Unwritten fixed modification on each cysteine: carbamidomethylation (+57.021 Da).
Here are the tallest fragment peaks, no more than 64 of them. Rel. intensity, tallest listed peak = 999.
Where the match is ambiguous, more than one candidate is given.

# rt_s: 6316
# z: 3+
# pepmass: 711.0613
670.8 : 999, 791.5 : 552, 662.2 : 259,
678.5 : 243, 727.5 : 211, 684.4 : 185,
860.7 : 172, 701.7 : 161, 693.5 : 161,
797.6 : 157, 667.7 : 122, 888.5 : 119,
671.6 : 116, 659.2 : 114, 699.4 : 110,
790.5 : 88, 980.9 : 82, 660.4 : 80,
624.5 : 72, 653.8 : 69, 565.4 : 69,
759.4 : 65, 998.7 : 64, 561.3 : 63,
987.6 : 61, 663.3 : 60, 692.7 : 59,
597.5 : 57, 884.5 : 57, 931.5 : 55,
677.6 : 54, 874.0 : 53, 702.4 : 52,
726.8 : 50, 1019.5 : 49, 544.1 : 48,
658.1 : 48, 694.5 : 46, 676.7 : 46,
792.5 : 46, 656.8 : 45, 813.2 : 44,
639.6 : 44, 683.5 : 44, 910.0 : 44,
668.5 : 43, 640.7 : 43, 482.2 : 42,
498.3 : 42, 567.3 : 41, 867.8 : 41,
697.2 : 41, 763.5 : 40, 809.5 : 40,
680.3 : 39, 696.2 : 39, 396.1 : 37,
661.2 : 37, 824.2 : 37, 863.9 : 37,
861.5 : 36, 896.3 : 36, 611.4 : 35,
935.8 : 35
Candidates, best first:
* K(+8)DEALIIPMNNSISVTLEK(+8): 0.99
PTMs: a heavy SILAC label on K1 and a heavy SILAC label on K19
Chemical formula: C80[13C]12H159N19[15N]4O31S
Mass error: +2.0 ppm
Intensity explained: 49%
Bonds covered: 9 of 18
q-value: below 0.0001
Protein: diphosphomevalonate decarboxylase (mvaD, A0A0H3K6I2)
Species: Staphylococcus aureus
Residues the ladder does not order: K1-L5, M9-N10, S14-V15, T16-K19
Matched peaks: 498.3 -> y4; 684.4 -> y6; 797.6 -> y7; 884.5 -> y8; 670.8 -> y12(2+); 727.5 -> y13(2+); 565.4 -> b5; 678.5 -> b6; 791.5 -> b7; 888.5 -> b8; 567.3 -> b10(2+); 667.7 -> b12(2+); 860.7 -> a8; 792.5 -> b7 isotope

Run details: The sample originates from Staphylococcus aureus subsp. aureus str. Newman. Proteins were cut into peptides with trypsin. Ion dissociation was performed by CID. Fragment tolerance: 0.5 m/z.